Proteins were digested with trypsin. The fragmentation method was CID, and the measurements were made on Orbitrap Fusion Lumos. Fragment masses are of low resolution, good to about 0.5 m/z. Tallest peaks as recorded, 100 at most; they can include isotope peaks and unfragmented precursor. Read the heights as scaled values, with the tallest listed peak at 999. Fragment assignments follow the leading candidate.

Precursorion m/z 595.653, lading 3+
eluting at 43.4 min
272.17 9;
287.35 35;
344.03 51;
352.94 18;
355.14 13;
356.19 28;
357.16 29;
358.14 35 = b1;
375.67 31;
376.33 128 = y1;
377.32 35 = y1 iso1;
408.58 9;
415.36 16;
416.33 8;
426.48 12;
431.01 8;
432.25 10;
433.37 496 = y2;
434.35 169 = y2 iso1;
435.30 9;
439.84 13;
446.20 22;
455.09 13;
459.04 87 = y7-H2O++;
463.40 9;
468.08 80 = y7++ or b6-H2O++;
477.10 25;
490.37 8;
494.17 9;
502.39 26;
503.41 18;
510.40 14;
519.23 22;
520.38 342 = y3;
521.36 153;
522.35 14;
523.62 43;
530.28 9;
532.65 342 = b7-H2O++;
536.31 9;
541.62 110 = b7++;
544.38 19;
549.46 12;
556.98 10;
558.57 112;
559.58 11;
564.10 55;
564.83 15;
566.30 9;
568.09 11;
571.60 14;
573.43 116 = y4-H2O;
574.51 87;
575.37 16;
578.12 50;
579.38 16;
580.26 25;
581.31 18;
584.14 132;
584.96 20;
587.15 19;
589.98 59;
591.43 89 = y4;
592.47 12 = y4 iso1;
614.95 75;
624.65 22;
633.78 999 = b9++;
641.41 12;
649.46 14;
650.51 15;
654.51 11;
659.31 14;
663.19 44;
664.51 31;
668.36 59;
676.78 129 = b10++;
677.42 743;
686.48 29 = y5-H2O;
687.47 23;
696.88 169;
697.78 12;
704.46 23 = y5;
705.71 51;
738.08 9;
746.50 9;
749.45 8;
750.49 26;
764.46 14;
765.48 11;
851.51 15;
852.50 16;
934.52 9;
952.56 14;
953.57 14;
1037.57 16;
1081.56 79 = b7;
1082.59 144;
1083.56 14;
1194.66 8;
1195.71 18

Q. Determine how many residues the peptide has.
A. 12 residues in total.

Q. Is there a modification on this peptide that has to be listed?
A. Yes. To report: a TMT 6/10/11-plex tag on the N-terminus and a TMT 6/10/11-plex tag on K12.

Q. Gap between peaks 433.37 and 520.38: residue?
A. The distance between the peaks is 87.01, which fits the residue mass of serine (S), 87.03.

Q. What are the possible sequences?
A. [TMT6plex]-QYQDSTEIASGK[TMT6plex]
Reliability: confident, 99%

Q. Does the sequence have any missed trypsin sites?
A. Zero missed sites.

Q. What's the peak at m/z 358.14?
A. m/z 358.14 is assigned as b1, that is, the first residue (Q), charge 1+.

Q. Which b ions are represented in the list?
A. b1, b7, b9 and b10.